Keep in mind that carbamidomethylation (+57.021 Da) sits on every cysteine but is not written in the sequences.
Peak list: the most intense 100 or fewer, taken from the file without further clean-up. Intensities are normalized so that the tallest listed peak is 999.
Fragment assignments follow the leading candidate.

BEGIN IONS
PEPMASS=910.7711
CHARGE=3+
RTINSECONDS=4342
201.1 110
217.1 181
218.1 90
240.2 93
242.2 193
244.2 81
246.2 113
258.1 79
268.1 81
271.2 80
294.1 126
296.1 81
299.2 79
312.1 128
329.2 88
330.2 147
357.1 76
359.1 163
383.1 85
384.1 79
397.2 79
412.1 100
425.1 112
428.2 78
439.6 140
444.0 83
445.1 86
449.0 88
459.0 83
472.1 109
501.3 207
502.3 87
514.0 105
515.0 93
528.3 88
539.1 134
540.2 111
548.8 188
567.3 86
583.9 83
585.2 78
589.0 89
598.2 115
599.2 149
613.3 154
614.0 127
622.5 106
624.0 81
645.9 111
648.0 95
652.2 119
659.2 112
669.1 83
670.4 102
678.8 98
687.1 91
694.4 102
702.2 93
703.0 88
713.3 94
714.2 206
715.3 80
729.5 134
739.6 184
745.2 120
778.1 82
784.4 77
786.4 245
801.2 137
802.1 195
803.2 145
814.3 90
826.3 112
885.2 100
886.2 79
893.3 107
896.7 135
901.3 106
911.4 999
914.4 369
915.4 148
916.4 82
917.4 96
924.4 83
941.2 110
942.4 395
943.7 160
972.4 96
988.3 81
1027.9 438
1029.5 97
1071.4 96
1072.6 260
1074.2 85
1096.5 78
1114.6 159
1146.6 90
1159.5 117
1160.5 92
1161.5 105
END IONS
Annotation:
- y2+ +FK, 294.1
- y3+ +M, 425.1
- y4+ +N, 539.1
- y6+ +SL, 739.6
- y7+ +S, 826.3
- y9+ +MD, 1072.6
- y10+ +S, 1159.5
- b2+ +EA, 201.1
- b5+ +DRI, 585.2
- b6+ +E, 714.2
- b7+ +S, 801.2
- b8+ +I, 914.4
- b10+ +IS, 1114.6
- b11++ +E, 622.5
- b14++ +LQS, 786.4
- b5-H2O+, 567.3
- b6+ isotope, 715.3
- b8+ isotope, 915.4
- y10+ isotope, 1160.5
Best candidate: EADRIESIISELQSSMDSSLNMFK
Match confidence: almost certain
PTMs: none
Precursor error: +1.0 ppm
Organism: Bacillus subtilis
Measured neutral mass: 2729.291 Da

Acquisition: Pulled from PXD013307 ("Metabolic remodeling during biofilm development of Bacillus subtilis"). The sample material stems from Bacillus subtilis subsp. subtilis NCIB 3610 = ATCC 6051 = DSM 10. Digestion: trypsin. The method of fragmentation was HCD. Expect fragment mass errors of up to 0.5 m/z.